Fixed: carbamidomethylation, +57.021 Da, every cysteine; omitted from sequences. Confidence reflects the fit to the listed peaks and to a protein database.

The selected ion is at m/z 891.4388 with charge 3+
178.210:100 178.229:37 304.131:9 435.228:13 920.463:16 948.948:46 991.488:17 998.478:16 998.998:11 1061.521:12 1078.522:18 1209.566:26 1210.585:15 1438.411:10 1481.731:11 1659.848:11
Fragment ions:
304.13 → b3-H2O+
435.23 → b4+
920.46 → y6+
948.95 → y16++
991.49 → y7+
998.48 → y17++
1061.52 → y8-NH3+
1078.52 → y8+
1209.57 → y9+
Potential peptides:
- YSALIEVPDGFTAVMSASTWEK[+114.0429]R (confidence 90%)
Precursor error: -0.2 ppm
Share of listed intensity explained: 47%
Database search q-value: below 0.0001
Protein match: Aminopeptidase B (RNPEP, Q9H4A4)
Taxon: Homo sapiens
Measured neutral mass: 2671.295 Da
Order not fixed by the main ion series: Y1-L4, I5-E6, P8-V14, S18-R23

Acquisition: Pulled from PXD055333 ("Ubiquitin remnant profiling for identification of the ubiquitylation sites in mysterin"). Organism of origin: Homo sapiens. Conditions of this sample: strain: HEK293T; material: cells; extract: K-ε-GG ubiquitin remnant peptide enrichment. Protease: trypsin. Fragmentation was carried out by HCD, with Orbitrap Fusion Lumos as the instrument.